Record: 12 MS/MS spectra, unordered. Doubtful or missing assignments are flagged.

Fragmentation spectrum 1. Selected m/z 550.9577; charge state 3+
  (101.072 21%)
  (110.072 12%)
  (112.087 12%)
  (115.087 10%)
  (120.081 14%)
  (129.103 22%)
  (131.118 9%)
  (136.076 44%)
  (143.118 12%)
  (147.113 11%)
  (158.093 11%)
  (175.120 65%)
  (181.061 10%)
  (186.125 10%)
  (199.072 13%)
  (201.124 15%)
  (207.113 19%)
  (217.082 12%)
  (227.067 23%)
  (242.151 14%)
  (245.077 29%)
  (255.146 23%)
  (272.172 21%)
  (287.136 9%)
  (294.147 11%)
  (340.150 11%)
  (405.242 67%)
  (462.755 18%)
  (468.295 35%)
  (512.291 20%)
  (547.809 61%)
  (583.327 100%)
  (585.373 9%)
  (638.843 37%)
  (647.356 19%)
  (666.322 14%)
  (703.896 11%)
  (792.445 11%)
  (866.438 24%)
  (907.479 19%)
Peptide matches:
1) EDLQAAVDNARPVPR, probability 99%
Modified residues: none | Precursor mass error: +1.7 ppm | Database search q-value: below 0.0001
Fragment annotation: 101.072 imm. Q; 112.087 imm. R-NH3; 158.093 y1-NH3; 175.120 y1; 186.125 y3²⁺; 217.082 a2; 227.067 b2-H2O; 242.151 int. LQ; 245.077 b2; 255.146 y2-NH3; 272.172 y2; 340.150 b3-H2O; 405.242 y7²⁺; 462.755 y8²⁺; 468.295 y4; 512.291 y9²⁺; 547.809 y10²⁺; 583.327 y11²⁺; 638.843 y12-NH3²⁺; 647.356 y12²⁺; 703.896 y13²⁺; 792.445 y7-NH3; 907.479 y8-NH3

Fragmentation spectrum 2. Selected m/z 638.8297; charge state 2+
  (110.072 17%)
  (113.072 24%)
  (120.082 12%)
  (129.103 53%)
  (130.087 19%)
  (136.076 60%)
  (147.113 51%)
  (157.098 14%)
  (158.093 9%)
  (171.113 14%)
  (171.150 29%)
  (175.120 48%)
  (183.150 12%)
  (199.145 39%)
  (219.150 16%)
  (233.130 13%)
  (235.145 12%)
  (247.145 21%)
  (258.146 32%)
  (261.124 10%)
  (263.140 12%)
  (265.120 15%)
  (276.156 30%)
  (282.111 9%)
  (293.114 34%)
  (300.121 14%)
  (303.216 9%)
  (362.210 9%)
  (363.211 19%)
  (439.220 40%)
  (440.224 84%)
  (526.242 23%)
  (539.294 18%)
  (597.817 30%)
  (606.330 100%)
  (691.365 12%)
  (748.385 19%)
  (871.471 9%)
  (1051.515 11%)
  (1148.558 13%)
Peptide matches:
1) KPTQEEIFER, probability 90%
Modified residues: none | Precursor mass error: -0.8 ppm | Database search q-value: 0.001
Fragment annotation: 120.082 imm. F; 158.093 y1-NH3; 175.120 y1; 1051.515 y8; 1148.558 y9

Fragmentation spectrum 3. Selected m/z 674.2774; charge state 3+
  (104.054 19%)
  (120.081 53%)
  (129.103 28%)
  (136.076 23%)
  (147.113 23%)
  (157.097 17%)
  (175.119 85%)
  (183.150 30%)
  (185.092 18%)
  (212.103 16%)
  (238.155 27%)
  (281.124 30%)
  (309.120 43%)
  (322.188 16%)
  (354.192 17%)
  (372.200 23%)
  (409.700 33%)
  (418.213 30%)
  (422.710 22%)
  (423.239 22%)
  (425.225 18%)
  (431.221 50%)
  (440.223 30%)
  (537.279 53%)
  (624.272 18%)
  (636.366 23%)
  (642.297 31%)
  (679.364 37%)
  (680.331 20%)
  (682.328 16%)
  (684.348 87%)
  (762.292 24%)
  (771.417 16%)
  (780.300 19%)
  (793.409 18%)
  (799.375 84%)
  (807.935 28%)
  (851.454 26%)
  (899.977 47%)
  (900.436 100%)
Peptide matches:
1) SRQS(+79.97)SNTS(+79.97)LTDFNTFR, probability 25%
2) SRQS(+79.97)SNT(+79.97)SLTDFNTFR, probability 20%
3) SRQSS(+79.97)NTS(+79.97)LTDFNTFR, probability 20%
4) SRQSS(+79.97)NT(+79.97)SLTDFNTFR, probability 15%
Fragment annotation (top candidate): 120.081 imm. F; 175.119 y1; 322.188 y2; 354.192 b3-H2O; 372.200 b3; 423.239 y3; 537.279 y4; 642.297 b6-H3PO4; 684.348 y5; 799.375 y6

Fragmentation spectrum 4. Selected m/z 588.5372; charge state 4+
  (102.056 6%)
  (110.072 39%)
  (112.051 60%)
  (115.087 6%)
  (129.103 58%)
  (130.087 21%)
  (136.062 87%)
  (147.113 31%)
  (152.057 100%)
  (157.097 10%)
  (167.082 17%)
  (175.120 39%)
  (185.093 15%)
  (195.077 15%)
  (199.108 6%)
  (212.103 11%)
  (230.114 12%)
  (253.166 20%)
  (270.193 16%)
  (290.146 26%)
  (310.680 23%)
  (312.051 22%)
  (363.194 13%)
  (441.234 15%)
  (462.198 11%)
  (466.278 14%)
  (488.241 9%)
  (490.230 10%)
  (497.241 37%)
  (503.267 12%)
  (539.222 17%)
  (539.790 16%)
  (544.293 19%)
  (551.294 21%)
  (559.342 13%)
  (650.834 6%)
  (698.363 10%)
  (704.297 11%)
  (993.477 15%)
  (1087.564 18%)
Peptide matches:
1) IRPDS(+79.97)PSTTQTPSSTRPVSEK, probability 65%
2) IRPDSPSTTQT(+79.97)PSSTRPVSEK, probability 10%
3) IRPDSPS(+79.97)TTQTPSSTRPVSEK, probability 5%
Fragment annotation (top candidate): 102.056 imm. E; 129.103 y1-H2O; 130.087 y1-NH3; 147.113 y1; 175.120 b3-H2O²⁺; 253.166 b2-NH3; 270.193 b2; 363.194 y3; 544.293 y10²⁺; 551.294 b5-H3PO4; 1087.564 y10

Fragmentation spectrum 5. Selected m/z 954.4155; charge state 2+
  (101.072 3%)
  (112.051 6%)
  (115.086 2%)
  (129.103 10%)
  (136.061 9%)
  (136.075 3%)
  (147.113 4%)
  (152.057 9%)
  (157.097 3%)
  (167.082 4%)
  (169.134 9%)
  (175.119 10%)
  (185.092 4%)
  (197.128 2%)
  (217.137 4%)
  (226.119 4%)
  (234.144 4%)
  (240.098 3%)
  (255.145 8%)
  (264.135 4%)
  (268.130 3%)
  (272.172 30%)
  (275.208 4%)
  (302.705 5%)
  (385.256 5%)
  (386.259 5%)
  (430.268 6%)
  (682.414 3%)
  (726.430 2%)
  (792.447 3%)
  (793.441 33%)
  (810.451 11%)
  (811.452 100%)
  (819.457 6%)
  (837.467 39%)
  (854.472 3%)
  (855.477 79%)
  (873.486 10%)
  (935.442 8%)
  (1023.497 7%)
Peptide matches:
1) LMPSTSST(+79.97)PQMYNDKK, probability 20%
2) LMPSTSS(+79.97)TPQMYNDKK, probability 15%
3) LMPS(+79.97)TSSTPQMYNDKK, probability 10%
4) LMPSTS(+79.97)STPQMYNDKK, probability 10%
Fragment annotation (top candidate): 101.072 imm. Q; 129.103 y1-H2O; 136.075 imm. Y; 147.113 y1; 217.137 a2; 275.208 y2; 1023.497 y8

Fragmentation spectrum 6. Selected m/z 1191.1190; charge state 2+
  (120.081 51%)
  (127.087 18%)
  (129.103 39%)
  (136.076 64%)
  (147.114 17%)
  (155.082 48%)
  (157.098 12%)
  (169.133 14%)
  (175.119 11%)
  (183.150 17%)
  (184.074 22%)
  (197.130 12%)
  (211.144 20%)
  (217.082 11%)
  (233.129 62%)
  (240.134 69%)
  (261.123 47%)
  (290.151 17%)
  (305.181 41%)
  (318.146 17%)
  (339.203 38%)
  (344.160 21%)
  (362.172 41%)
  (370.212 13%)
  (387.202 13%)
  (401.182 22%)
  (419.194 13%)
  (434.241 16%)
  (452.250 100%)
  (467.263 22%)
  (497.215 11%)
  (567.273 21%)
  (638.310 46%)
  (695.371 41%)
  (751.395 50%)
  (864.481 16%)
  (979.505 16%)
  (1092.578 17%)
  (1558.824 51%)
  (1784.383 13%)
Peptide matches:
1) GSLFGPYTPLQQLDILADFGTK, probability 90%
Modified residues: none | Precursor mass error: -3.4 ppm | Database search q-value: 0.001
Fragment annotation: 120.081 imm. F; 127.087 int. GP-CO; 129.103 y1-H2O; 136.076 imm. Y; 147.114 y1; 155.082 int. GP; 183.150 int. PL-CO; 211.144 int. PL; 233.129 int. PY-CO; 240.134 b3-H2O; 261.123 int. PY; 305.181 y3; 318.146 int. GPY; 339.203 int. PLQ; 344.160 int. PYT-H2O; 362.172 int. PYT; 387.202 b4-H2O; 419.194 int. GPYT; 434.241 y4-H2O; 452.250 y4; 567.273 y5; 638.310 y6; 695.371 int. PLQQLD; 751.395 y7; 864.481 y8; 979.505 y9; 1092.578 y10; 1558.824 y14

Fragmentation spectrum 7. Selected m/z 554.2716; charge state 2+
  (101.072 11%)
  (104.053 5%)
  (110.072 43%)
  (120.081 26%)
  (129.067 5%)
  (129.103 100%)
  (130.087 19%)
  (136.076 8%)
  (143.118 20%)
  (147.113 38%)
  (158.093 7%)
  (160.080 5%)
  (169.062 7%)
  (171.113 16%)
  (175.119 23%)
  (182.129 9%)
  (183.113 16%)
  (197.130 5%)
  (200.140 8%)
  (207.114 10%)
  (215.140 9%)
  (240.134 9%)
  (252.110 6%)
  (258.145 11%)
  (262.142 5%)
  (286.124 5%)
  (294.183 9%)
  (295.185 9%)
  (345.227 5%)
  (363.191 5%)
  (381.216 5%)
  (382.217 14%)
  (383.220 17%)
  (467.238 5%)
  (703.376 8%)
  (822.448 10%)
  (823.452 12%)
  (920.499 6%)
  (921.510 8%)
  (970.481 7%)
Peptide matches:
1) QVQEM(+15.99)LTDK, probability 90%
Modified residues: oxidation on M5 | Precursor mass error: +0.8 ppm | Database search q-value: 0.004
Fragment annotation: 101.072 a1; 104.053 imm. M; 129.103 y1-H2O; 130.087 y1-NH3; 147.113 y1; 200.140 a2; 262.142 y2; 363.191 y3

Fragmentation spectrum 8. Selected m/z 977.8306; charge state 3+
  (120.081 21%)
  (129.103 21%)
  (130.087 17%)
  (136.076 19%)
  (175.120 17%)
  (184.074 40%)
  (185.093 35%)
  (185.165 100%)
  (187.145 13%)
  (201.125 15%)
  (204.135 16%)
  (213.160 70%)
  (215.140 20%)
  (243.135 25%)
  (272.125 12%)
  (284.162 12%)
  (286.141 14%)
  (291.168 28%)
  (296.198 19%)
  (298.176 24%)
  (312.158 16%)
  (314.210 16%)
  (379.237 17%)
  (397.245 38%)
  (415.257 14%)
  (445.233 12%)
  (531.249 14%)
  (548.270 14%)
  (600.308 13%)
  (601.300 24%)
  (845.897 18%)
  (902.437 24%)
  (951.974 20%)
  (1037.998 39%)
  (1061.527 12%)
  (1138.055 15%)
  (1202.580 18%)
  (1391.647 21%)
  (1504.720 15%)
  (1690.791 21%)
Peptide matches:
1) LVTTLESLGDVLGEISNEIREDQESGK, probability 99%
Modified residues: none | Precursor mass error: -0.7 ppm | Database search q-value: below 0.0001
Fragment annotation: 129.103 y1-H2O; 130.087 y1-NH3; 185.165 a2; 187.145 int. TL-CO; 201.125 int. VT; 204.135 y2; 213.160 b2; 215.140 int. TL; 243.135 int. LE; 272.125 int. GDV; 286.141 int. LGD; 291.168 y3; 296.198 b3-H2O; 314.210 b3; 397.245 b4-H2O; 415.257 b4; 445.233 int. TTLE; 531.249 y5-NH3; 548.270 y5; 845.897 y15²⁺; 902.437 y16²⁺; 951.974 y17²⁺; 1037.998 y19²⁺; 1061.527 y9; 1138.055 y21²⁺; 1202.580 y22²⁺; 1391.647 y12; 1504.720 y13; 1690.791 y15

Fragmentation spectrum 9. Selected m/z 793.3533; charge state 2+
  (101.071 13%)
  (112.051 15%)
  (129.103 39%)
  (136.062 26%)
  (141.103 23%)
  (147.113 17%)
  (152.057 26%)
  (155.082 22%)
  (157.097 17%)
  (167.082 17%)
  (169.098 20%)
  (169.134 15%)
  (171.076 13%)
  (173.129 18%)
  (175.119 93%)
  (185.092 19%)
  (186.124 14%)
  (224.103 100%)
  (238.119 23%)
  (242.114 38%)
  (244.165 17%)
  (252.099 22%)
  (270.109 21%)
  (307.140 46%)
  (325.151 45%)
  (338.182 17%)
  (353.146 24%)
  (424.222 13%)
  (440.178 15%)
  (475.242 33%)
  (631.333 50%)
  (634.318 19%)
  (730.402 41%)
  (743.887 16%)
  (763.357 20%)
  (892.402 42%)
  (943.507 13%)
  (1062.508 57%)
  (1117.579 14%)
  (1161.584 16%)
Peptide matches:
1) (+42.01)-ASS(+79.97)TSSNVVGVHYR, probability 35%
2) (+42.01)-AS(+79.97)STSSNVVGVHYR, probability 35%
3) (+42.01)-ASST(+79.97)SSNVVGVHYR, probability 25%
Fragment annotation (top candidate): 175.119 y1; 270.109 b3-H3PO4; 338.182 y2; 475.242 y3; 631.333 y5; 730.402 y6; 943.507 y8; 1117.579 y10

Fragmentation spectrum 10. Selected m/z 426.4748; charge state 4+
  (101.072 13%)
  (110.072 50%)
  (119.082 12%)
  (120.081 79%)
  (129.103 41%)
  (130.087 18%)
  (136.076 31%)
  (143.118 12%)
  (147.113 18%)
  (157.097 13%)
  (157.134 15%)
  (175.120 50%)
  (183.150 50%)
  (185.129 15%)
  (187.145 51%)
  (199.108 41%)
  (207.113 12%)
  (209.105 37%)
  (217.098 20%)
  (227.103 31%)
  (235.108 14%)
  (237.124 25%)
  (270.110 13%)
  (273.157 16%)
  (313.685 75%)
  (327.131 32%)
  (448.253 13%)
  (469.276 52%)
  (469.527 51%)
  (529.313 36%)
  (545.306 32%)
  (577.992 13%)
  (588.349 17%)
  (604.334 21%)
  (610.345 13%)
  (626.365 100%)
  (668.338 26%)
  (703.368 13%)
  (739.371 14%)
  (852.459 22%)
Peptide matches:
1) AHTETTPLPEPPKER, probability 90%
Modified residues: none | Precursor mass error: +0.9 ppm | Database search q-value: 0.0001
Fragment annotation: 110.072 imm. H; 175.120 y1; 209.105 b2; 313.685 y5²⁺; 529.313 y4; 626.365 y5; 852.459 y7

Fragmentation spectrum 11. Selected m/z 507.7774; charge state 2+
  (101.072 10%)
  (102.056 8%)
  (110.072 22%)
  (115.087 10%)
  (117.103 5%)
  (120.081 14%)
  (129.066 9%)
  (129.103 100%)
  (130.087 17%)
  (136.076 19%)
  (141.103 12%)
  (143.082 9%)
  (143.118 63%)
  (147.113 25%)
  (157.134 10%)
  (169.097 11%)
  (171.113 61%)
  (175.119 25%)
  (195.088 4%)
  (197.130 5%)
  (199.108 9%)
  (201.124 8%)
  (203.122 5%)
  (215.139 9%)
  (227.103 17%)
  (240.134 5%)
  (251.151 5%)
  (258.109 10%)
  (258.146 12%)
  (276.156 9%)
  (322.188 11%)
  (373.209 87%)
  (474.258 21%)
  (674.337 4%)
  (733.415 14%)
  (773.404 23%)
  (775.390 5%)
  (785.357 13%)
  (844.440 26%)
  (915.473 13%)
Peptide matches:
1) VAAGEITPEK, probability 99%
Modified residues: none | Precursor mass error: +0.9 ppm | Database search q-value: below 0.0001
Fragment annotation: 101.072 int. AG-CO; 102.056 imm. E; 115.087 int. AA-CO; 129.066 int. AG; 129.103 y1-H2O; 130.087 y1-NH3; 143.082 int. AA; 143.118 a2; 147.113 y1; 171.113 b2; 197.130 int. IT-H2O; 199.108 int. TP; 215.139 int. IT; 227.103 int. PE; 258.109 int. AGE; 258.146 y2-H2O; 276.156 y2; 373.209 y3; 474.258 y4; 773.404 y7; 844.440 y8; 915.473 y9

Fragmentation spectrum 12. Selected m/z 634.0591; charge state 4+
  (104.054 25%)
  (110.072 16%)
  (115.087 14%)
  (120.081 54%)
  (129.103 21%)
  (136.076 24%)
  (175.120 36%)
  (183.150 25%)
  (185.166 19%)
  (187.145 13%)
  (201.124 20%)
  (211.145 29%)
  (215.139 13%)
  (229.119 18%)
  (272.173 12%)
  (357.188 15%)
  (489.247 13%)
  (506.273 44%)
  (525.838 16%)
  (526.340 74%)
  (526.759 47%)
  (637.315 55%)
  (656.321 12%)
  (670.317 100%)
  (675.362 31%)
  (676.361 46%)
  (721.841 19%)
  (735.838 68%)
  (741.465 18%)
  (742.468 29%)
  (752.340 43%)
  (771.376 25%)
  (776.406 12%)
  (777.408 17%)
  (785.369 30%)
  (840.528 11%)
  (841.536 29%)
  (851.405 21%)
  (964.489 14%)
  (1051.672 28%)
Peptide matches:
1) AREPRPTEDGTEMVLVDMPSFR, probability 90%
Modified residues: none | Precursor mass error: -1.1 ppm | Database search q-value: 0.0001
Fragment annotation: 104.054 imm. M; 120.081 imm. F; 175.120 y1; 357.188 b3; 489.247 y4-NH3; 506.273 y4; 526.759 b9²⁺; 637.315 y5; 670.317 b12²⁺; 735.838 b13²⁺; 752.340 y6; 785.369 b14²⁺; 851.405 y7; 964.489 y8

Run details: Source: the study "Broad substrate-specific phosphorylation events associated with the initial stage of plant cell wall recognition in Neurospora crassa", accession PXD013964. The origin of the sample is Neurospora crassa. Digestion enzyme: trypsin. Mass spectrometer: Q Exactive.